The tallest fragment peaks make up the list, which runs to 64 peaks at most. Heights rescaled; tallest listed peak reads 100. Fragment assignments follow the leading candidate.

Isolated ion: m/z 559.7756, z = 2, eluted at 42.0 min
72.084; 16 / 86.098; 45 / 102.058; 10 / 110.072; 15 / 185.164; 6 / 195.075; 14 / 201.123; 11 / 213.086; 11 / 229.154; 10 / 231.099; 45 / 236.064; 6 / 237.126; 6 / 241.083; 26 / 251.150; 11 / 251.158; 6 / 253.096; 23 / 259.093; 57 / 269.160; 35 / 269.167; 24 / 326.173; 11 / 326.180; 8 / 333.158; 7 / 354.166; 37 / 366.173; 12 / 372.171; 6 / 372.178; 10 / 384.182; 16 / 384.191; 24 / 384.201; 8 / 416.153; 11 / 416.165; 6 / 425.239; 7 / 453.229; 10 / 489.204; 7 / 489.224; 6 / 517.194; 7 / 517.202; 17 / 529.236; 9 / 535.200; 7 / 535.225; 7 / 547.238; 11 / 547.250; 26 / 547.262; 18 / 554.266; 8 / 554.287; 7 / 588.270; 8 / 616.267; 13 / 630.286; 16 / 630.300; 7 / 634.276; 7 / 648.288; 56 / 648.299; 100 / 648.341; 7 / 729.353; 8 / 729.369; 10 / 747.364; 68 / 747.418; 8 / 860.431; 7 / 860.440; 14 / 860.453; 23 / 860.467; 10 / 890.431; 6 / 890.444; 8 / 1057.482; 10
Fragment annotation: 269.160: y2 +HL, 384.191: y3 +D, 547.250: y4 +Y, 648.299: y5 +T, 747.364: y6 +V, 860.453: y7 +I, 259.093: b2 +EE, 372.178: b3 +I, 251.150: y2-H2O, 366.173: y3-H2O, 529.236: y4-H2O, 630.286: y5-H2O, 729.353: y6-H2O, 241.083: b2-H2O, 354.166: b3-H2O, 453.229: b4-H2O, 554.287: b5-H2O, 231.099: a2, 201.123: int. VT, 517.202: int. TYDH, 86.098: immonium L/I, 110.072: immonium H
Ranking:
* EEIVTYDHL, probability 0.99
Mods: none | Calculated mass: 1117.5292 Da | Mass error: +6.7 ppm | Matched intensity: 58% | Backbone bonds with an ion: 6 of 8 | Protein: Protein Churchill (CHURC1, Q8WUH1) | Species: Homo sapiens | Precursor neutral mass: 1117.537 Da | Order not shown by the fragments: H8-L9

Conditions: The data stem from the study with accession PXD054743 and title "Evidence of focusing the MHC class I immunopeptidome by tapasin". Sample organism: Homo sapiens. Recorded for this sample: strain: LCL 721.220; material: B-lymphoblast cell line; genotype: HLA-B*44:05 with tapasin; extract: MHC class I immunoaffinity purified peptides, acid eluted; fraction: 6. Peptides analyzed as is, no protease digest. MS instrument: TripleTOF 5600.